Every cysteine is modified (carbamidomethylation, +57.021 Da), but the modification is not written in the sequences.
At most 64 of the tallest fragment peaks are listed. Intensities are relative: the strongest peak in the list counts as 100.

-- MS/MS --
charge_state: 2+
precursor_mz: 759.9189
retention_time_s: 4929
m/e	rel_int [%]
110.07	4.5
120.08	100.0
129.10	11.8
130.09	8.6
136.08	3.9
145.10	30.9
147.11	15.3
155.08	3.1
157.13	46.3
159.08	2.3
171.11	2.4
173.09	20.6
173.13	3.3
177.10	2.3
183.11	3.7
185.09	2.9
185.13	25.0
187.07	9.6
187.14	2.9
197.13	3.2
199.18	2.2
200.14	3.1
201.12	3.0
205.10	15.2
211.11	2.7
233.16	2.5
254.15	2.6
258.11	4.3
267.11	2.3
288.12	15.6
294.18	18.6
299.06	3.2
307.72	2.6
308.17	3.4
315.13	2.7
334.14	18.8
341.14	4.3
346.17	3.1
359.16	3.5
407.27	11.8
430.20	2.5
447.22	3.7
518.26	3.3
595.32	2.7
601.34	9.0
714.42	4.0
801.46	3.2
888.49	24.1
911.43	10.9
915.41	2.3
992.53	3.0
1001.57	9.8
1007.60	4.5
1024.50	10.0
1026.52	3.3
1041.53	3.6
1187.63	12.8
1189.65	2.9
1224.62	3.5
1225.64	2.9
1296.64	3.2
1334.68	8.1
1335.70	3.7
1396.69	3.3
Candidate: AIFGELSSLGHLFK
P(correct): 99%
Modifications: none
Molecular formula: C72H111N17O19
Calculated monoisotopic mass: 1517.8242 Da
Precursor mass error: -0.6 ppm
Cleavages seen: 10 of 13
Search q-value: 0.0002
Neutral mass: 1517.823 Da
Residues the ladder does not order: A1-I2, G4-E5, G10-H11
Ions assigned: Imm-H at 110.07 | Imm-F at 120.08 | y1-H2O at 129.10 | y1-NH3 at 130.09 | y1 at 147.11 | a2 at 157.13 | internal GE-CO at 159.08 | internal LG at 171.11 | internal LS-CO at 173.13 | internal FG-CO at 177.10 | internal LS-H2O at 183.11 | b2 at 185.13 | internal GE at 187.07 | internal LS at 201.12 | internal FG at 205.10 | y2 at 294.18 | internal LGH at 308.17 | internal FGE at 334.14 | y3 at 407.27 | internal IFGE at 447.22 | b5 at 518.26 | y5 at 601.34 | y6 at 714.42 | y7 at 801.46 | y8 at 888.49 | y9 at 1001.57 | y11 at 1187.63 | b12 at 1225.64 | y12 at 1334.68 | y12 13C at 1335.70

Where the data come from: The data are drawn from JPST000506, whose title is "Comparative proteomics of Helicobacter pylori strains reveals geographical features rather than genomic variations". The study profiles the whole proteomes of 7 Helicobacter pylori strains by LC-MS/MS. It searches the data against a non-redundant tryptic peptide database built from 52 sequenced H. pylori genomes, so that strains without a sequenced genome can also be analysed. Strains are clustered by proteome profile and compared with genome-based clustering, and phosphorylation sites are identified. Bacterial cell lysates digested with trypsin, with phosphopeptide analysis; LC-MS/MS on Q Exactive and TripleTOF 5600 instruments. Experimental condition: organism: Helicobacter pylori. The peptides come from proteins digested with trypsin.